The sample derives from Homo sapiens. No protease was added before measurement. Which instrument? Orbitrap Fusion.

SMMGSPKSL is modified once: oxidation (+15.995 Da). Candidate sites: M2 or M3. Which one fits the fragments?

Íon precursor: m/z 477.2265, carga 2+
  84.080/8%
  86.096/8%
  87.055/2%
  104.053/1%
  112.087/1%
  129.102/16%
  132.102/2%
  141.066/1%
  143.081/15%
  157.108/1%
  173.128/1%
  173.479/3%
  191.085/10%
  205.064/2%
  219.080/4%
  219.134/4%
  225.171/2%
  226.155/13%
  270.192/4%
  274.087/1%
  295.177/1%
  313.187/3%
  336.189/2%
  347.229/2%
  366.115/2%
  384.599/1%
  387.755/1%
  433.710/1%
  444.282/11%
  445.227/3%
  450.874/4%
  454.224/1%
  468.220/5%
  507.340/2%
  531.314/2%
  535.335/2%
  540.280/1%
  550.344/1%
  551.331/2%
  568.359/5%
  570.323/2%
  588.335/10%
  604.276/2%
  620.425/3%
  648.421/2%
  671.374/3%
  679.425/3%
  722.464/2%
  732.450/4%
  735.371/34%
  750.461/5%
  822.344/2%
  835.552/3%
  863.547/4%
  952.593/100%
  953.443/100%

Ion evidence (b2 at 219.080 and y7 at 735.371) fits M3, not M2. It is on M3, making the peptide SMM(ox)GSPKSL.

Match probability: 99%
Peak identities:
84.080,imm. K-NH3
86.096,imm. L/I
104.053,imm. M
132.102,y1
191.085,a2
219.080,b2
219.134,y2
295.177,int. SPK-H2O
313.187,int. SPK
347.229,y3
366.115,b3
433.710,y8^2+
444.282,y4
445.227,precursor-CH4SO^2+
468.220,precursor-H2O^2+
531.314,y5
570.323,y6-H2O
588.335,y6
671.374,y7-CH4SO
735.371,y7
822.344,b8
953.443,precursor